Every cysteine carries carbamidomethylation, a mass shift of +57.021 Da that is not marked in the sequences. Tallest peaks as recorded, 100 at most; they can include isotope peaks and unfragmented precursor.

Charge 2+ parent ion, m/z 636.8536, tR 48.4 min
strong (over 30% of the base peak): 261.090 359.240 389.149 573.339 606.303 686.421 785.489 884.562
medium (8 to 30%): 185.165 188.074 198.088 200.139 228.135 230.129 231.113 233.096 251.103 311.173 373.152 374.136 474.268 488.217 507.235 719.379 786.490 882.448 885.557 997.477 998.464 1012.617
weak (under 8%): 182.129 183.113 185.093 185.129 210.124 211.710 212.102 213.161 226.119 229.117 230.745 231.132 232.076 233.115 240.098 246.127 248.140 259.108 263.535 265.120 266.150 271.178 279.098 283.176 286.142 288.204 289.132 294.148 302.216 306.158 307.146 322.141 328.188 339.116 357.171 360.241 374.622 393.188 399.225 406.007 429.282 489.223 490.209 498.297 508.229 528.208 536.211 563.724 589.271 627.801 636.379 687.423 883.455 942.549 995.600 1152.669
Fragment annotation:
y2 288.204
y3 359.240
y4 474.268
y5 573.339
y6 686.421
y7 785.489
y8 884.562
y9 1012.617
b2 261.090
b3 389.149
b4 488.217
y2-NH3 271.178
y9-NH3 2+ 498.297
a2 233.096
int AI 185.129
int VI-CO 185.165
int QV-CO 200.139
int VI 213.161
int QV 228.135
int VDA 286.142
int IVD 328.188
int IVDA 399.225
y3 iso1 360.241
b4 iso1 489.223
y6 iso1 687.423
y7 iso1 786.490
Peptide matches:
  MEQVVIVDAIR	99%
Calculated mass: 1271.6908 Da
Precursor mass error: +1.5 ppm
Bond coverage: 8 of 10
Stretches of unproven order: M1-E2, I10-R11

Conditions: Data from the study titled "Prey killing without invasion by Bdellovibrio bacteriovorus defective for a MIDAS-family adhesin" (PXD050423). Conditions of this sample: organism: Escherichia coli prey with Bdellovibrio bacteriovorus predator; strain: B. bacteriovorus HD100 Δbd0875 on E. coli S17-1; material: empty bdelloplasts enriched by Percoll gradient; genotype: predator deletion of bd0875 (MIDAS adhesin). Digestion of the proteins employed trypsin. Measured on Q Exactive (HCD).